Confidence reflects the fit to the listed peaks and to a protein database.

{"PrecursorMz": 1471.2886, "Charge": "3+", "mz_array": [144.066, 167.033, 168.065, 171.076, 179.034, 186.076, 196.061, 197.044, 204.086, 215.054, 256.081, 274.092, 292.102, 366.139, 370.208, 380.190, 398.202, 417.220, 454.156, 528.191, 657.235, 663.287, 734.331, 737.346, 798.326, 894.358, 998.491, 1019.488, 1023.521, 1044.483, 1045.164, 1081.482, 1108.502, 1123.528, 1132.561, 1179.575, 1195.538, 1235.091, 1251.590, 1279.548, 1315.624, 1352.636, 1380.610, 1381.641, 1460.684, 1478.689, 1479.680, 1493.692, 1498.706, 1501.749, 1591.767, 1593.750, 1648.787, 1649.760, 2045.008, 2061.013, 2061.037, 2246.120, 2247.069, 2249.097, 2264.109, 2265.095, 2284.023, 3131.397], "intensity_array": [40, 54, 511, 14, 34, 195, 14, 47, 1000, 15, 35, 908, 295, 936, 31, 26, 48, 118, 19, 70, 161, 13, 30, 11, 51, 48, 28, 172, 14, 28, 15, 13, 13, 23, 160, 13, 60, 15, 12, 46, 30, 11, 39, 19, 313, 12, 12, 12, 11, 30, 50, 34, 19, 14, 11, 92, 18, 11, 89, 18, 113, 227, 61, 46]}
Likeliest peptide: QLVLNLTGNTLC(cam)AGGASDEK carrying about 2351 Da of N-glycan of unsettled composition 90%
Observed mass: 4410.844 Da
Fragment ions: 663.29 y7+, 734.33 y8+, 894.36 y9+, 1108.50 y11+, 1279.55 y13+, 1380.61 y14+, 1493.69 y15+, 144.07 oxonium HexNAc fragment, 168.07 oxonium HexNAc-2H2O, 186.08 oxonium HexNAc-H2O, 204.09 oxonium HexNAc, 366.14 oxonium HexHexNAc, 528.19 oxonium Hex2HexNAc, 1132.56 Y1++, 2061.04 Y0+, 2264.11 Y1+, 2265.10 Y1+ 13C

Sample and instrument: Sample species: Homo sapiens. The sample: material: kidney glomeruli (laser-microdissected, FFPE biopsy); clinical group: membranous nephropathy. Proteins were subjected to digestion with trypsin. Instrument | Q Exactive.